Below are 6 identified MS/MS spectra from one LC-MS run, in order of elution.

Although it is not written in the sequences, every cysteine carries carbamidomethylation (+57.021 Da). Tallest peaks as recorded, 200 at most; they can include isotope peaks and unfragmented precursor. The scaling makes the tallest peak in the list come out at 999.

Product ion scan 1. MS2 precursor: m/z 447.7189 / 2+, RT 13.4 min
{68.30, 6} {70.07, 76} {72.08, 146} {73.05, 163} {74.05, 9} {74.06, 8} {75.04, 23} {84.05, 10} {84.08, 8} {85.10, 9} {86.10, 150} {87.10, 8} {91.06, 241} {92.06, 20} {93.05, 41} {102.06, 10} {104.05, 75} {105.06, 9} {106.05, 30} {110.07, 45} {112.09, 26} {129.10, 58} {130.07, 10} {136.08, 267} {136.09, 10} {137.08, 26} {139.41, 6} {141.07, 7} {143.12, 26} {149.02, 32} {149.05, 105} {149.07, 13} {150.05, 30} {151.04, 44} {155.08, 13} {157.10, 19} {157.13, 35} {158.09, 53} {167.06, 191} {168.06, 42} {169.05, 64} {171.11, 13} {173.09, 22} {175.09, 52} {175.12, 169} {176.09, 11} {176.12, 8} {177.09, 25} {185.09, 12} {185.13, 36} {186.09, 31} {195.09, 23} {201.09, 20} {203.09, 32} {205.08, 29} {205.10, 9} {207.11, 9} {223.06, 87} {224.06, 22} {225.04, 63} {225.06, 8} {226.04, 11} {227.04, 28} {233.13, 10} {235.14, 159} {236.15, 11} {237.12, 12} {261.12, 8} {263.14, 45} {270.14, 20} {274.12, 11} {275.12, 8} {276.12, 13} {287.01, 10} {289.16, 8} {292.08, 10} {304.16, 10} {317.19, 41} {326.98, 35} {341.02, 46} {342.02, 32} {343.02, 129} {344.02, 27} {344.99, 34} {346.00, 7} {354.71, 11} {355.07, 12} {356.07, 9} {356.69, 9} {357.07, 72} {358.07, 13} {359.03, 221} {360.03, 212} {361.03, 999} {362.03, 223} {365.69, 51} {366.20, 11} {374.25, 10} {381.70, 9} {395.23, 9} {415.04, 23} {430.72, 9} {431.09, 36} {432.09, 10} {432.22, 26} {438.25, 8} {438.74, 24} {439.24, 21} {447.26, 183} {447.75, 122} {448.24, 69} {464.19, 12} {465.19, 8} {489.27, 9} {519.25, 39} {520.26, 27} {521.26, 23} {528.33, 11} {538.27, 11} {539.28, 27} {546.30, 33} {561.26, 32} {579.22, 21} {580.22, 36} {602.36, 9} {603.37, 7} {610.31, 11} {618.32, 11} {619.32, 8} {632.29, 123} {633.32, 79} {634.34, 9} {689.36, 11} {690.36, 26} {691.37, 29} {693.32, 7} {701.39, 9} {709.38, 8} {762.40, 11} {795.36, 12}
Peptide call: VYAEDAAR
Confidence: firm
What each peak is: [(175.12, "y1"), (317.19, "y3"), (432.22, "y4"), (561.26, "y5"), (795.36, "y7"), (263.14, "b2"), (158.09, "y1-NH3"), (235.14, "a2"), (72.08, "Imm-V"), (84.05, "Imm-E-H2O"), (102.06, "Imm-E"), (112.09, "Imm-R-NH3"), (136.08, "Imm-Y"), (137.08, "Imm-Y iso1"), (176.12, "y1 iso1"), (236.15, "a2 iso1")]

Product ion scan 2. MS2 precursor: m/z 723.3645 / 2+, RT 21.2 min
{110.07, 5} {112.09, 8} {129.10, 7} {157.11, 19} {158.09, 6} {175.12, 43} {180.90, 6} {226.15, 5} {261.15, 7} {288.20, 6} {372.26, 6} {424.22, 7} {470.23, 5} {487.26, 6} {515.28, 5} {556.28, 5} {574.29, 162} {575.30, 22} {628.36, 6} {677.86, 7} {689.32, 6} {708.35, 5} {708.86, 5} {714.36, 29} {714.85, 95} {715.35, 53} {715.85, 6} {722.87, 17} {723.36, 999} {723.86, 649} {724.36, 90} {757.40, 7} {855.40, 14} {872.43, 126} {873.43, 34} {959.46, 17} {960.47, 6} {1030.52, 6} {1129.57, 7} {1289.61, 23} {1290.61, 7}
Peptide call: RCVVLEDSPSGAR
Confidence: firm
What each peak is: [(175.12, "y1"), (487.26, "y5"), (574.29, "y6"), (689.32, "y7"), (1030.52, "y10"), (1289.61, "y12"), (515.28, "b4"), (628.36, "b5"), (757.40, "b6"), (872.43, "b7"), (959.46, "b8"), (157.11, "y1-H2O"), (158.09, "y1-NH3"), (470.23, "y5-NH3"), (556.28, "y6-H2O"), (855.40, "b7-NH3"), (714.36, "prec-H2O++"), (714.85, "prec-NH3++"), (723.36, "prec++"), (112.09, "Imm-R-NH3"), (575.30, "y6 iso1"), (715.35, "prec-NH3++ iso1"), (723.86, "prec++ iso1"), (724.36, "prec++ iso2"), (873.43, "b7 iso1"), (1290.61, "y12 iso1")]

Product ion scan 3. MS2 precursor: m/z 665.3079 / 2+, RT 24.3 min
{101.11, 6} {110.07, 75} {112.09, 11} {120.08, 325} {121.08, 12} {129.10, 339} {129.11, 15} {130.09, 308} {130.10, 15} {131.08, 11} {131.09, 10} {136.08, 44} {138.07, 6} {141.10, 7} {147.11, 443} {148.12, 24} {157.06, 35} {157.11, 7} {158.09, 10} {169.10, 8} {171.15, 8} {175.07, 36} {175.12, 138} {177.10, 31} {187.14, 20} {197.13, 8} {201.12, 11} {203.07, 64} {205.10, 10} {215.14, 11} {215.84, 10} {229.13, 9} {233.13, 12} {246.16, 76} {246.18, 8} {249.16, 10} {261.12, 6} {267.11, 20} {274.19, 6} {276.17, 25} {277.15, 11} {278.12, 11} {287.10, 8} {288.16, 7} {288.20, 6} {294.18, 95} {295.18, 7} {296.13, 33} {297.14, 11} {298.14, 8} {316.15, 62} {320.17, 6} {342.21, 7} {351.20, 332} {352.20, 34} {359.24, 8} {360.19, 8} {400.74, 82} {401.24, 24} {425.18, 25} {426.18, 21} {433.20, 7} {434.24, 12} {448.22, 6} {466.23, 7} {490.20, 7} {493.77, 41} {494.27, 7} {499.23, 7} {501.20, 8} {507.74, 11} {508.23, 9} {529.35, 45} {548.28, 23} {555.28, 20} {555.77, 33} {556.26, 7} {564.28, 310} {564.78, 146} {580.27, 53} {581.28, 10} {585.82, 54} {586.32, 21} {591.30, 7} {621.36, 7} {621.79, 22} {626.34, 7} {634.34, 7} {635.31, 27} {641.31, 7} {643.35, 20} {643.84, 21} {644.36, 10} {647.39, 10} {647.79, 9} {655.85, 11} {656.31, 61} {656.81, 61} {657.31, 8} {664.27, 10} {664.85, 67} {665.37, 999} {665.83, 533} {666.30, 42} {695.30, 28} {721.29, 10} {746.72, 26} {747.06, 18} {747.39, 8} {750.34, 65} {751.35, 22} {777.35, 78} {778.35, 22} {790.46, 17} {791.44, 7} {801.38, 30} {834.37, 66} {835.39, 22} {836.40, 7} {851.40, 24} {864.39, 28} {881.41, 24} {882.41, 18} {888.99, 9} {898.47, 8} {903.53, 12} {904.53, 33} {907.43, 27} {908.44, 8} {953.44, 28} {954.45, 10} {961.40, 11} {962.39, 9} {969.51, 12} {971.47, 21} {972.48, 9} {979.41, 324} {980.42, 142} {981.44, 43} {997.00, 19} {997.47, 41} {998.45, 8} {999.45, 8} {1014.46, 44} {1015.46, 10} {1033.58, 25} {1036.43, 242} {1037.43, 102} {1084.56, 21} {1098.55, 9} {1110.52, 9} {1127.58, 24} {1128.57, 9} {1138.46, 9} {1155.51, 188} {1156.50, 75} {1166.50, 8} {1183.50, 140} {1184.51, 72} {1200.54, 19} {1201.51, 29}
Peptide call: SDLYRDNDGFK
Confidence: firm
What each peak is: [(147.11, "y1"), (294.18, "y2"), (351.20, "y3"), (466.23, "y4"), (580.27, "y5"), (695.30, "y6"), (851.40, "y7"), (1014.46, "y8"), (507.74, "y8++"), (564.28, "y9++"), (621.79, "y10++"), (203.07, "b2"), (316.15, "b3"), (635.31, "b5"), (750.34, "b6"), (864.39, "b7"), (979.41, "b8"), (1036.43, "b9"), (1183.50, "b10"), (129.10, "y1-H2O"), (130.09, "y1-NH3"), (276.17, "y2-H2O"), (277.15, "y2-NH3"), (448.22, "y4-H2O"), (834.37, "y7-NH3"), (1110.52, "y9-NH3"), (555.28, "y9-H2O++"), (555.77, "y9-NH3++"), (961.40, "b8-H2O"), (962.39, "b8-NH3"), (175.07, "a2"), (288.16, "a3"), (1155.51, "a10"), (177.10, "internal GF-CO"), (205.10, "internal GF"), (287.10, "internal NDG"), (320.17, "internal YR"), (501.20, "internal RDND"), (548.28, "internal DLYR"), (101.11, "Imm-K"), (112.09, "Imm-R-NH3"), (120.08, "Imm-F"), (129.11, "Imm-R"), (136.08, "Imm-Y"), (121.08, "Imm-F iso1"), (131.09, "y1-NH3 iso1"), (148.12, "y1 iso1"), (295.18, "y2 iso1"), (352.20, "y3 iso1"), (508.23, "y8++ iso1"), (564.78, "y9++ iso1"), (581.28, "y5 iso1"), (751.35, "b6 iso1"), (980.42, "b8 iso1"), (1015.46, "y8 iso1"), (1037.43, "b9 iso1"), (1156.50, "a10 iso1"), (1184.51, "b10 iso1")]
Looks chimeric with: LTEADRDAVLAR, 2+, precursor 665.36. Ions: y1 175.12, b2 215.14, y2 246.16, y3 359.24, y5 529.35, b7 801.38, b9 971.47, b10 1084.56

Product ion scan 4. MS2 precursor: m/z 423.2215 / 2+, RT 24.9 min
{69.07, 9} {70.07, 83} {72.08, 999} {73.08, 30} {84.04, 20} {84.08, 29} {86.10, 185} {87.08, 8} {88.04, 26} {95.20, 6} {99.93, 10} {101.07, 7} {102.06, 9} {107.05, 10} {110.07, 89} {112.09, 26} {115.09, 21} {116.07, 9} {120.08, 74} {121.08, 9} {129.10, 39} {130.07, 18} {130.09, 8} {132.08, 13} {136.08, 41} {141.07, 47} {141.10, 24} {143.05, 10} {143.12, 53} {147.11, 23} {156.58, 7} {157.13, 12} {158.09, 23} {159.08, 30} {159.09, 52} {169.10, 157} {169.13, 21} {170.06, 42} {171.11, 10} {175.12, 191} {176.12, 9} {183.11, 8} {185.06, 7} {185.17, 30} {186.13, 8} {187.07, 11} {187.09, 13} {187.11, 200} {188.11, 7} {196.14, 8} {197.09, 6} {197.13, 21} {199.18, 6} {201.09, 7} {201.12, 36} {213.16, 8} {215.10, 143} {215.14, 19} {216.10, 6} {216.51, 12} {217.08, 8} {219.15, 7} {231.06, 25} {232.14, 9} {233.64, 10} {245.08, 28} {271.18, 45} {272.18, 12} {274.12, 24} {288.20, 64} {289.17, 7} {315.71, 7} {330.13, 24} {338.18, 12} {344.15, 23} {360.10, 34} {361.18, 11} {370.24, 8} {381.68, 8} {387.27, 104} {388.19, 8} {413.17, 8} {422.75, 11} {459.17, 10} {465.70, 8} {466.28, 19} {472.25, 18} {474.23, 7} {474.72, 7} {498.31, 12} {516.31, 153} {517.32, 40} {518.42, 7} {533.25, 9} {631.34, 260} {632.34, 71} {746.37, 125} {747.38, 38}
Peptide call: VDDEVLR
Confidence: firm
What each peak is: [(175.12, "y1"), (288.20, "y2"), (387.27, "y3"), (516.31, "y4"), (631.34, "y5"), (746.37, "y6"), (215.10, "b2"), (330.13, "b3"), (459.17, "b4"), (158.09, "y1-NH3"), (271.18, "y2-NH3"), (370.24, "y3-NH3"), (498.31, "y4-H2O"), (197.09, "b2-H2O"), (187.11, "a2"), (185.17, "internal VL-CO"), (213.16, "internal VL"), (217.08, "internal DE-CO"), (231.06, "internal DD"), (245.08, "internal DE"), (344.15, "internal DEV"), (360.10, "internal DDE"), (72.08, "Imm-V"), (84.04, "Imm-E-H2O"), (86.10, "Imm-L/I"), (88.04, "Imm-D"), (102.06, "Imm-E"), (112.09, "Imm-R-NH3"), (73.08, "Imm-V iso1"), (176.12, "y1 iso1"), (188.11, "a2 iso1"), (216.10, "b2 iso1"), (517.32, "y4 iso1"), (632.34, "y5 iso1"), (747.38, "y6 iso1")]

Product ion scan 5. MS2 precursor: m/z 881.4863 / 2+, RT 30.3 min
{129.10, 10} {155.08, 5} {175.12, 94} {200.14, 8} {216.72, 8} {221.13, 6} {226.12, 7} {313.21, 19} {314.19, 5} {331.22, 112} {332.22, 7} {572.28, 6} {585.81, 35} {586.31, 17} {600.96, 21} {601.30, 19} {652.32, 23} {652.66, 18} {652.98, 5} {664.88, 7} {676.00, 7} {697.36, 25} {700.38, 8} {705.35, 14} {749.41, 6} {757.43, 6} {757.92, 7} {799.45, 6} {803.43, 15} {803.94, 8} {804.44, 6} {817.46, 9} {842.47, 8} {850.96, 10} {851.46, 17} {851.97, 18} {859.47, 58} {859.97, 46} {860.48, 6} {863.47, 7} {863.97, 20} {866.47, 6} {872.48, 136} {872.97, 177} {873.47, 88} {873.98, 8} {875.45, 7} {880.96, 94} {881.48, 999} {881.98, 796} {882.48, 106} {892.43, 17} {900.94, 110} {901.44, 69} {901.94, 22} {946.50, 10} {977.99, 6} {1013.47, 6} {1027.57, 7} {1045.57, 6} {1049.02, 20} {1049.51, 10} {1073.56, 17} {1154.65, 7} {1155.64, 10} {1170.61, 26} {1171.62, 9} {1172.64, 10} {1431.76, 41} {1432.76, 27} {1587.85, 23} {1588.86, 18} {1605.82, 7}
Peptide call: TFNAGVKVEVATVDRR
Confidence: good
What each peak is: [(175.12, "y1"), (331.22, "y2"), (664.88, "y12++"), (757.43, "y14++"), (817.46, "b8"), (946.50, "b9"), (1045.57, "b10"), (1431.76, "b14"), (1587.85, "b15"), (313.21, "y2-H2O"), (314.19, "y2-NH3"), (1155.64, "y10-NH3"), (572.28, "b6-H2O"), (700.38, "b7-H2O"), (799.45, "b8-H2O"), (1027.57, "b10-H2O"), (221.13, "a2"), (872.48, "prec-H2O++"), (872.97, "prec-NH3++"), (881.48, "prec++"), (332.22, "y2 iso1"), (873.47, "prec-NH3++ iso1"), (873.98, "prec-NH3++ iso2"), (881.98, "prec++ iso1"), (882.48, "prec++ iso2"), (1432.76, "b14 iso1"), (1588.86, "b15 iso1")]

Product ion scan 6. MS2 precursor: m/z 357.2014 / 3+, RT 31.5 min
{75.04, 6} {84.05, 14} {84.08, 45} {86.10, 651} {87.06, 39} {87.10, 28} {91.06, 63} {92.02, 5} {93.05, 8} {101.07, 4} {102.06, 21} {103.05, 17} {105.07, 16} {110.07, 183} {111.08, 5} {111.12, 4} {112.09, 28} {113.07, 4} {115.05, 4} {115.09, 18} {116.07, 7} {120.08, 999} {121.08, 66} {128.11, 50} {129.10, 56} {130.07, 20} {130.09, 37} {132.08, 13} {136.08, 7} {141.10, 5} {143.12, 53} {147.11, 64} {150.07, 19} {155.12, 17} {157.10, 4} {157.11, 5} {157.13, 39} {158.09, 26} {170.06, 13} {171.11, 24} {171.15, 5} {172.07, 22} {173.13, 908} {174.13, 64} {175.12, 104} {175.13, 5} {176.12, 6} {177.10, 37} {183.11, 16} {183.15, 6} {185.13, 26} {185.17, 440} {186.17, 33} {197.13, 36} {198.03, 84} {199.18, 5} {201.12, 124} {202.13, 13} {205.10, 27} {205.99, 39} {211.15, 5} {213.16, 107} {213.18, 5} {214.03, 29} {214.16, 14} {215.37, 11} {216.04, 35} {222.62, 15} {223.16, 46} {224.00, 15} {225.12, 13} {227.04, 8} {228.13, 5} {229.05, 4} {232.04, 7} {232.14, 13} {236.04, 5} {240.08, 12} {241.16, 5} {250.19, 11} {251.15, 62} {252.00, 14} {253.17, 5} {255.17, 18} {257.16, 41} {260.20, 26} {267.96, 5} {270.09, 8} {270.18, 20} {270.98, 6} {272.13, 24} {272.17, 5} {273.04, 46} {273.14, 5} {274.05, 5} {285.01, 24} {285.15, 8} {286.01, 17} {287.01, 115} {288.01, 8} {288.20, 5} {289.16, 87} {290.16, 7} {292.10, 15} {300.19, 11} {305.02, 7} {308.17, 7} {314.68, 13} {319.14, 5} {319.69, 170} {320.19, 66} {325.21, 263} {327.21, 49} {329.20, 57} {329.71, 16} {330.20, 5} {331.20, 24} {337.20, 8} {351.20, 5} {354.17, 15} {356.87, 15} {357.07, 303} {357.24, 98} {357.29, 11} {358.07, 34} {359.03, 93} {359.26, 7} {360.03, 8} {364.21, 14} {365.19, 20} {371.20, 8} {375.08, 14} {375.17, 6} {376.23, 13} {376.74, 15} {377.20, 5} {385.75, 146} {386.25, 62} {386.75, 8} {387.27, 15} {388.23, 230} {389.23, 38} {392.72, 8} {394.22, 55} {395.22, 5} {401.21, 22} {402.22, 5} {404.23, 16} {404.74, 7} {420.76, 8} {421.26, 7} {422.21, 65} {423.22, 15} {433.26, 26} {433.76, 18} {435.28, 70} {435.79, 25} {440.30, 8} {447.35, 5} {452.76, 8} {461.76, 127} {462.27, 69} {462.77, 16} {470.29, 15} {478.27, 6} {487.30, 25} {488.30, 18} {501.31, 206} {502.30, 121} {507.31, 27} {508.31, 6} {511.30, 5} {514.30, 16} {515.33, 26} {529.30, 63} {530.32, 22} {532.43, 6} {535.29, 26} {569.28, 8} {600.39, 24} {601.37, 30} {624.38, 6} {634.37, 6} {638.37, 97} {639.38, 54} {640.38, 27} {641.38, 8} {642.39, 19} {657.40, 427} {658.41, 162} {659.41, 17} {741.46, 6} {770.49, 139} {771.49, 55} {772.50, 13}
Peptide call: FGGGLHIVGGR
Confidence: firm
What each peak is: [(175.12, "y1"), (232.14, "y2"), (289.16, "y3"), (388.23, "y4"), (501.31, "y5"), (638.37, "y6"), (319.69, "y6++"), (376.23, "y7++"), (404.74, "y8++"), (433.26, "y9++"), (461.76, "y10++"), (205.10, "b2"), (319.14, "b4"), (569.28, "b6"), (285.15, "b6++"), (157.11, "y1-H2O"), (158.09, "y1-NH3"), (272.13, "y3-NH3"), (371.20, "y4-NH3"), (177.10, "a2"), (351.20, "prec-H2O+++"), (172.07, "internal GGG"), (228.13, "internal GGL"), (270.18, "internal IVG"), (308.17, "internal GLH"), (365.19, "internal GGLH"), (421.26, "internal GLHI"), (86.10, "Imm-L/I"), (110.07, "Imm-H"), (112.09, "Imm-R-NH3"), (120.08, "Imm-F"), (87.10, "Imm-L/I iso1"), (111.08, "Imm-H iso1"), (121.08, "Imm-F iso1"), (176.12, "y1 iso1"), (273.14, "y3-NH3 iso1"), (290.16, "y3 iso1"), (320.19, "y6++ iso1"), (389.23, "y4 iso1"), (433.76, "y9++ iso1"), (462.27, "y10++ iso1"), (462.77, "y10++ iso2")]
Looks chimeric with: SIVLGLRPSK, 3+, precursor 357.23. Ions: y1 147.11, b2 201.12, b3 300.19, y3 331.20, y4 487.30, y6 657.40, y7 770.49

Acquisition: Species: Frankia alni ACN14a. Recorded for this sample: strain: ACN14a. The protein sample was treated with trypsin for digestion. Instrument of acquisition: Q Exactive.